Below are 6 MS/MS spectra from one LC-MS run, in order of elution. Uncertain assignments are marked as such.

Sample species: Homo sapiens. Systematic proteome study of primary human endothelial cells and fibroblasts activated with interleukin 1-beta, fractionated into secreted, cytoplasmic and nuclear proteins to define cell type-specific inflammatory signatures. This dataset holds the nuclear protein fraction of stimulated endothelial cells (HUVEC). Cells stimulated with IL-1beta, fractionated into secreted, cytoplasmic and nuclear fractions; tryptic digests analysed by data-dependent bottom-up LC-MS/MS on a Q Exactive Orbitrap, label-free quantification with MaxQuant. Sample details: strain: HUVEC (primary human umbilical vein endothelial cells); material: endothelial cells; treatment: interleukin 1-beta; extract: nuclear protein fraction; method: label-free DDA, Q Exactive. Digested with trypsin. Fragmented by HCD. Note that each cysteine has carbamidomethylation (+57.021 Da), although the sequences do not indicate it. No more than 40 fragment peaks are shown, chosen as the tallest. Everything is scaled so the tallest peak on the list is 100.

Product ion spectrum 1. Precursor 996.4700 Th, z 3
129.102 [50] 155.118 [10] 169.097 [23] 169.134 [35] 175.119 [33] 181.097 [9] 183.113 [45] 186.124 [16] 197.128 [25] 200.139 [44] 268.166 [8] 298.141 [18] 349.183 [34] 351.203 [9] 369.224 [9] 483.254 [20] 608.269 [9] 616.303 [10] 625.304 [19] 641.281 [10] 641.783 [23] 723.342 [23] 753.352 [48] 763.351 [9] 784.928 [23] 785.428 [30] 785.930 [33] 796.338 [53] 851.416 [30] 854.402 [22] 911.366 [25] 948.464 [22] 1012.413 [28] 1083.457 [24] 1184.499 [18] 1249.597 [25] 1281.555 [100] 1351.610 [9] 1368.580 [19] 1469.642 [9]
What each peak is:
y1 +R	175.119
y3 +SS	349.183
y6 +SGD	608.269
y8 +ST	796.338
y9 +D	911.366
y10 +T	1012.413
y11 +A	1083.457
y12 +T	1184.499
y13 +P	1281.555
y13²⁺	641.281
y14 +S	1368.580
y15 +T	1469.642
internal-PVA	268.166
internal-PAE	298.141
Call: (+42.01)-QEKPAEKPAETPVATSPTATDSTSGDSSR (high)
Calculated monoisotopic mass: 2986.4003 Da
Share of listed intensity explained: 38%

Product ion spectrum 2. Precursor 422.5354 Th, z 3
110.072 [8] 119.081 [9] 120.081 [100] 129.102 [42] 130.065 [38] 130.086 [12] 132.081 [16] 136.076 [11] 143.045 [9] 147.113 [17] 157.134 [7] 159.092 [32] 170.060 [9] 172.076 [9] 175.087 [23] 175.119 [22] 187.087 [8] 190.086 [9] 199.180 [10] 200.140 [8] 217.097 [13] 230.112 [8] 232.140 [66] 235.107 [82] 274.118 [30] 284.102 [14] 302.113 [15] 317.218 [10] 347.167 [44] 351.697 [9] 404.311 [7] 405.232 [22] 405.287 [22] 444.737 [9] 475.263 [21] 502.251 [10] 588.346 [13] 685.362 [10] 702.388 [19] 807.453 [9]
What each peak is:
y1 +R	175.119
y2 +G	232.140
y3 +N(+0.98)	347.167
y4 +K	475.263
y5 +L	588.346
y6 +N	702.388
y6²⁺	351.697
y7²⁺ +W	444.737
y8²⁺ +D	502.251
y6-NH3	685.362
a2	235.107
internal-DW-CO	274.118
internal-DW	302.113
imm(F)	120.081
imm(W)	159.092
Call: DFDWNLKN(+0.98)GR (very high)
Calculated monoisotopic mass: 1264.5837 Da
Share of listed intensity explained: 58%

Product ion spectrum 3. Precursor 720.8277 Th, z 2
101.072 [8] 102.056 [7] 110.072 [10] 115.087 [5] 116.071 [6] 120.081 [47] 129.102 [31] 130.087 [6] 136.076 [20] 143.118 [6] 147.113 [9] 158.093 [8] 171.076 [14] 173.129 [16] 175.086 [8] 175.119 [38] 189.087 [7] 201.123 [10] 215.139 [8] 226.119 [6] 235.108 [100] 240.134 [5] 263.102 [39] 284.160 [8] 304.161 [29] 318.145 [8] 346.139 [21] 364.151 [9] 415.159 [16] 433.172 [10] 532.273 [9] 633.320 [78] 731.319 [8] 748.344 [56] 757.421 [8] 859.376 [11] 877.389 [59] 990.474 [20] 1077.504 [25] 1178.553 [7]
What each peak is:
y1 +R	175.119
y2 +E	304.161
y4 +VE	532.273
y5 +T	633.320
y6 +N(+0.98)	748.344
y7 +E	877.389
y8 +L	990.474
y9 +S	1077.504
y10 +T	1178.553
b2 +DF	263.102
b3 +T	364.151
y1-NH3	158.093
y6-NH3	731.319
y7-H2O	859.376
b3-H2O	346.139
b4-H2O	433.172
a2	235.108
internal-TS-H2O	171.076
internal-SL-CO	173.129
internal-TS	189.087
internal-SL	201.123
imm(E)	102.056
imm(F)	120.081
Call: DFTSLEN(+0.98)TVEER (very high)
Calculated monoisotopic mass: 1439.6416 Da
Share of listed intensity explained: 79%

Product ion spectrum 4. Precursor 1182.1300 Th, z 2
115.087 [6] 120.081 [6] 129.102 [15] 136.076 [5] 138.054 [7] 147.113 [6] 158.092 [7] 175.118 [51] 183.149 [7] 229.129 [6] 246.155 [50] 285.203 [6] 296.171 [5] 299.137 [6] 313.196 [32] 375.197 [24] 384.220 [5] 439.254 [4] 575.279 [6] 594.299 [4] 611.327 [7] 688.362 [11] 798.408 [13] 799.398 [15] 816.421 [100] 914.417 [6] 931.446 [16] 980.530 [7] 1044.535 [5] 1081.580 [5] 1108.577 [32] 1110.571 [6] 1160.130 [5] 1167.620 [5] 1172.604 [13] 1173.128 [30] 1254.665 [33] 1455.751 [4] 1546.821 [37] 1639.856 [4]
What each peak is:
y1 +R	175.118
y2 +A	246.155
y3 +E	375.197
y5 +AE	575.279
y6 +L	688.362
y7 +Q	816.421
y8 +D	931.446
y9 +I	1044.535
y11 +PI	1254.665
b3 +VGR	313.196
b6 +PSN	611.327
b10	980.530
b11 +Q	1108.577
b15	1546.821
y1-NH3	158.092
y2-NH3	229.129
y7-H2O	798.408
y7-NH3	799.398
y8-NH3	914.417
b3-NH3	296.171
b6-NH3	594.299
a2	129.102
a3	285.203
parent-H2O²⁺	1172.604
parent-NH3²⁺	1173.128
internal-PSN	299.137
internal-PIID	439.254
Call: VGRPSNIGQAQPIIDQLAEEAR selected as M+1 (high)
Calculated monoisotopic mass: 2361.2401 Da
Share of listed intensity explained: 88%

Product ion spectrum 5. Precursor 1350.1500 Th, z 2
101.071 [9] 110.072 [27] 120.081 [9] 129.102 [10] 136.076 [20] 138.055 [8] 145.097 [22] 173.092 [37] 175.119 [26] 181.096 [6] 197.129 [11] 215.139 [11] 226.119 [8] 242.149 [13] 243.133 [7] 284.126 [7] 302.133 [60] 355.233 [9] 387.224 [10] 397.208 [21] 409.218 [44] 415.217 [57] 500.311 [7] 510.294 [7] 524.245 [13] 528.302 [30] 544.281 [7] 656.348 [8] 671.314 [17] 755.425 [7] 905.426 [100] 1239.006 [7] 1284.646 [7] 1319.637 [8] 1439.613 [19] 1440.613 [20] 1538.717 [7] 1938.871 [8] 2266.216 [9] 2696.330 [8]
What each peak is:
y1 +R	175.119
y3 +FS	409.218
y4 +D	524.245
y5 +F	671.314
y7 +PH	905.426
b2 +TA	173.092
b3 +E	302.133
b4 +L	415.217
b5 +L	528.302
b7 +QV	755.425
b3-H2O	284.126
b4-H2O	397.208
b5-H2O	510.294
a2	145.097
a4	387.224
internal-EL-CO	215.139
internal-LQ	242.149
internal-EL	243.133
internal-LLQ	355.233
imm(Q)	101.071
imm(H)	110.072
imm(F)	120.081
imm(Y)	136.076
Call: TAELLQVANYGVGGQYEPHFDFSR selected as M+1 (high)
Calculated monoisotopic mass: 2697.2823 Da
Share of listed intensity explained: 78%

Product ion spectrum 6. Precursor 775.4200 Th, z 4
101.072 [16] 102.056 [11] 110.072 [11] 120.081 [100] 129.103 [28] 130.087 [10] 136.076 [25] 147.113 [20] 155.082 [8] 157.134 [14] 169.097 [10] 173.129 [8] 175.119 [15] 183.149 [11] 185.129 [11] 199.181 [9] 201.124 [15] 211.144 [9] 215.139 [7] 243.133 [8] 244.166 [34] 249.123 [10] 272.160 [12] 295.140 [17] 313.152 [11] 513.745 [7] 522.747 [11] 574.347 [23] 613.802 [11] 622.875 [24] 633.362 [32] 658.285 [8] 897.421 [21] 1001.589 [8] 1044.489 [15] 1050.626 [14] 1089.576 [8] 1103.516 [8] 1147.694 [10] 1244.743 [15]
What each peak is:
y1 +K	147.113
y2 +P	244.166
y11	1050.626
y12 +P	1147.694
y12²⁺	574.347
y13 +P	1244.743
y13²⁺	622.875
b6	658.285
b9 +PAA	897.421
b10 +F	1044.489
b10²⁺	522.747
y1-H2O	129.103
y1-NH3	130.087
b10-H2O²⁺	513.745
b12-H2O²⁺	613.802
internal-AL-CO	157.134
internal-PA	169.097
internal-LS-CO	173.129
internal-LP-CO	183.149
internal-AL	185.129
internal-LS	201.124
internal-LP	211.144
internal-LSA	272.160
imm(Q)	101.072
imm(H)	110.072
imm(F)	120.081
Call: FGHSQTPAAFLSALLPSQ(+0.98)PPPAAVNALGLPK (low); else FGHSQTPAAFLSALLPSQPPPAAVNALGLPK selected as M+1 (very low)
The 1 Da shift has two readings: isotope or deamidation.